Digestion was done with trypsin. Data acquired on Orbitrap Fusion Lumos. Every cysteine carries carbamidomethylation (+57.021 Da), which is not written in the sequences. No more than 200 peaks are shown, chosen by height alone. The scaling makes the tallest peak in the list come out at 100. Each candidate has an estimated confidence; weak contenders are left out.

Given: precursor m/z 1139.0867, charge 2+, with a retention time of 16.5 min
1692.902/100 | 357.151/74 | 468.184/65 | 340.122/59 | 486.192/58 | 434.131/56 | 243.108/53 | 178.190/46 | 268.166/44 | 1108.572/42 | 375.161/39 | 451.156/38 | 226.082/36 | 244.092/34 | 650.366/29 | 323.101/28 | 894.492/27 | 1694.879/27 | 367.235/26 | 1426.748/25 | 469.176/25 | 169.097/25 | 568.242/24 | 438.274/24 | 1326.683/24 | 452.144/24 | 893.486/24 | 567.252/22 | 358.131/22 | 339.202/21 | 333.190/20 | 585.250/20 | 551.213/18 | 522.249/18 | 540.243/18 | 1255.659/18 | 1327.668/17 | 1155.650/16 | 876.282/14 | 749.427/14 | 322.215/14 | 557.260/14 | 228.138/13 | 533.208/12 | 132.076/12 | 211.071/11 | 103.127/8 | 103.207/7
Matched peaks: [(333.190, "y2 +WK"), (650.366, "y5 +GFL"), (749.427, "y6 +V"), (893.486, "y8 +GS"), (1108.572, "y10 +SQ"), (1255.659, "y11 +F"), (1326.683, "y12 +A"), (1692.902, "y16"), (244.092, "b2 +EN"), (358.131, "b3 +N"), (486.192, "b4 +Q"), (585.250, "b5 +V"), (226.082, "b2-H2O"), (340.122, "b3-H2O"), (468.184, "b4-H2O"), (567.252, "b5-H2O"), (568.242, "b5-NH3"), (169.097, "internal PA"), (243.108, "internal NQ"), (268.166, "internal VPA"), (357.151, "internal NNQ"), (367.235, "internal VPAV")]
Putative peptide: ENNQVPAVVAFSQGSVGFLWK (prob. 0.99)
Chemical formula: C105H157N27O30 | Calculated monoisotopic mass: 2276.1590 Da | Mass error: -0.1 ppm | Cleavages seen: 11 of 20 | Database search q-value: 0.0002 | Measured neutral mass: 2276.159 Da